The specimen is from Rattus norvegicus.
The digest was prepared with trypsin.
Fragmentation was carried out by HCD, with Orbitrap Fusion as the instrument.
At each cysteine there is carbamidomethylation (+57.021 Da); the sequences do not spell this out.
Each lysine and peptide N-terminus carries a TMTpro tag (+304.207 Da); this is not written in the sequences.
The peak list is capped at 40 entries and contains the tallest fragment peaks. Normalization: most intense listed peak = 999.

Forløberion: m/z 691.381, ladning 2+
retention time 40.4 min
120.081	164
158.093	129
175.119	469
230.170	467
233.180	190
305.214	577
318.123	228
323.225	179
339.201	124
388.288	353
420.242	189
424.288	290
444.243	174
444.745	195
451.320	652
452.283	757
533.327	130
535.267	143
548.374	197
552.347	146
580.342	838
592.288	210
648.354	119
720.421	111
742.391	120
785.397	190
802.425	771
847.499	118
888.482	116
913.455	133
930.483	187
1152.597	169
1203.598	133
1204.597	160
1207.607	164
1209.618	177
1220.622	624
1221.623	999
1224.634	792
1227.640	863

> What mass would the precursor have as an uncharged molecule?
Evaluating 2 × (m/z − 1.00728) gives 1380.747 Da.

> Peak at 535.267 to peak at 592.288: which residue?
Measured gap 57.021 versus residue mass 57.021: a match to glycine (G).

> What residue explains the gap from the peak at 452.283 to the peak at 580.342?
The spacing of 128.059 matches glutamine (Q), whose residue mass is 128.059.

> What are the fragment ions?
y1 at 175.119 | y4 at 535.267 | y5 at 592.288 | y7 at 802.425 | y8 at 930.483 | b1 at 452.283 | b2 at 580.342 | b5 at 847.499 | y1-17 at 158.093 | y2-17 at 318.123 | y7-17 at 785.397 | y8-17 at 913.455 | a1 at 424.288 | a2 at 552.347 | internal QPL at 339.201 | immonium F at 120.081 | whole tag at 305.214

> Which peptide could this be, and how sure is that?
FQPLGTVCR
Chance of being right: 0.99

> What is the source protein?
ADAM metallopeptidase domain 22 (Adam22, A0A8I5Y6E8), residues 493 to 501; number of other genes with the same peptide: 2.

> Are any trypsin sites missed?
Missed sites: 0.

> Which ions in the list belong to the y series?
y1, y4, y5, y7 and y8.